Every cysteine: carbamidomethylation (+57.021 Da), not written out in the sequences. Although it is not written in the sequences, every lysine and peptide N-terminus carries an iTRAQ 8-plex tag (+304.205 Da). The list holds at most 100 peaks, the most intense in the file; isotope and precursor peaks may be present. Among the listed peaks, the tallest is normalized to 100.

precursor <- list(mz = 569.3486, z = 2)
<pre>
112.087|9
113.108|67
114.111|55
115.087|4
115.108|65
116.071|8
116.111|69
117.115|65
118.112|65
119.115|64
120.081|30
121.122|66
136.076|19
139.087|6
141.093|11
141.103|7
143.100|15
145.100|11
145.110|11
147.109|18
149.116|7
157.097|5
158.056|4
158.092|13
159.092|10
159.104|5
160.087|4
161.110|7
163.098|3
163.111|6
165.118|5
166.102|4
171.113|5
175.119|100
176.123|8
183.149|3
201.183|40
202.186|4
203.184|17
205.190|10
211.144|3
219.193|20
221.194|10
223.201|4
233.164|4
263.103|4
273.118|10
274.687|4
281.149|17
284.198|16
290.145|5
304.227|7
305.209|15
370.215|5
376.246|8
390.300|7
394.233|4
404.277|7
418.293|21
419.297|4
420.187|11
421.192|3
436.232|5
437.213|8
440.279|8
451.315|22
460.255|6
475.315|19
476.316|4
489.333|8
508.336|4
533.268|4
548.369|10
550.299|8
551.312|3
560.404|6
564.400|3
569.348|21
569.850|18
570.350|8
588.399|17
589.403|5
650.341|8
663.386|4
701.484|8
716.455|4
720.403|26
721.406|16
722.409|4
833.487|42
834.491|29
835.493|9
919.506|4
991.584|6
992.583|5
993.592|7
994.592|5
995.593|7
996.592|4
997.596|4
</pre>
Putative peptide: IGLLFDR
Match probability: 99%
PTMs: only the fixed ones
Chemical formula: C46[13C]7H88N13[15N]O13
Monoisotopic mass: 1136.6860 Da
Error: -3.0 ppm
Protein: Uncharacterized protein (MAE_08375, B3DF89)
Residues: 86-92
Protein's organism: Microcystis aeruginosa
Precursor neutral mass: 1136.683 Da
Labelled peaks:
* 175.119 = y1
* 290.145 = y2
* 437.213 = y3
* 550.299 = y4
* 663.386 = y5
* 720.403 = y6
* 418.293 = b1
* 475.315 = b2
* 588.399 = b3
* 701.484 = b4
* 158.092 = y1-NH3
* 273.118 = y2-NH3
* 420.187 = y3-NH3
* 533.268 = y4-NH3
* 390.300 = a1
* 560.404 = a3
* 569.348 = precursor^2
* 284.198 = internal GLL
* 112.087 = immonium R-NH3
* 113.108 = reporter ion
* 114.111 = reporter ion
* 115.108 = reporter ion
* 116.111 = reporter ion
* 117.115 = reporter ion
* 118.112 = reporter ion
* 119.115 = reporter ion
* 121.122 = reporter ion
* 176.123 = y1+i
* 419.297 = b1+i
* 421.192 = y3-NH3+i
* 476.316 = b2+i
* 569.850 = precursor^2+i
* 570.350 = precursor^2+2i
* 589.403 = b3+i
* 721.406 = y6+i
* 722.409 = y6+2i

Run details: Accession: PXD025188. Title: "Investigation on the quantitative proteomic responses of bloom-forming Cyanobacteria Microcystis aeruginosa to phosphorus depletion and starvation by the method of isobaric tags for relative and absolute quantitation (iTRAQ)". Source organism: Microcystis aeruginosa. Conditions of this sample: strain: FACHB-905; material: cells; medium: BG-11 with varied phosphorus; time: 7 days; mixed conditions: phosphorus 5.4 mg/L (2 replicates), 0.054 mg/L (3 replicates), 0 mg/L (3 replicates); fraction: SCX fraction 5. The digesting enzyme was trypsin. Instrument: Q Exactive HF (fragmentation by HCD).